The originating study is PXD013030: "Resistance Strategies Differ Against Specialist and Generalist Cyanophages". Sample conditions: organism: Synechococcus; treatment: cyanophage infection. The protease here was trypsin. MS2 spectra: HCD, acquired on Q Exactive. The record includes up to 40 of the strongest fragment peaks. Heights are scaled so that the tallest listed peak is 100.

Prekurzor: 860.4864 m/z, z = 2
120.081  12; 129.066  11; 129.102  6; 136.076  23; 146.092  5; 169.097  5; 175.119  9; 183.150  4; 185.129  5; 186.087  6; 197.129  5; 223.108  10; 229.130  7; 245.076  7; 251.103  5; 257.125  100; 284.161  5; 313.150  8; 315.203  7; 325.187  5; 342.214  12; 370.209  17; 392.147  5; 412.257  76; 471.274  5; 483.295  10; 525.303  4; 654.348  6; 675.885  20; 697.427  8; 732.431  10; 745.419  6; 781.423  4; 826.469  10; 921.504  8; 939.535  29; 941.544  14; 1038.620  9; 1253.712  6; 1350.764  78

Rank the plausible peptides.
1. AGQLPSQVLETLAPPAK	0.99

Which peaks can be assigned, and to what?
  129.07 b(2)
  129.10 y(1)-H2O
  169.10 int AP
  185.13 int LA
  186.09 int GQ
  229.13 a(3)
  257.13 b(3)
  313.15 int PSQ
  315.20 y(3)
  342.21 a(4)
  370.21 b(4)
  412.26 y(4)
  483.30 y(5)
  525.30 int PSQVL
  654.35 int PSQVLE
  675.89 y(13)(2+)
  697.43 y(7)
  732.43 y(14)(2+)
  781.42 b(8)
  826.47 y(8)
  1038.62 y(10)
  1253.71 y(12)
  1350.76 y(13)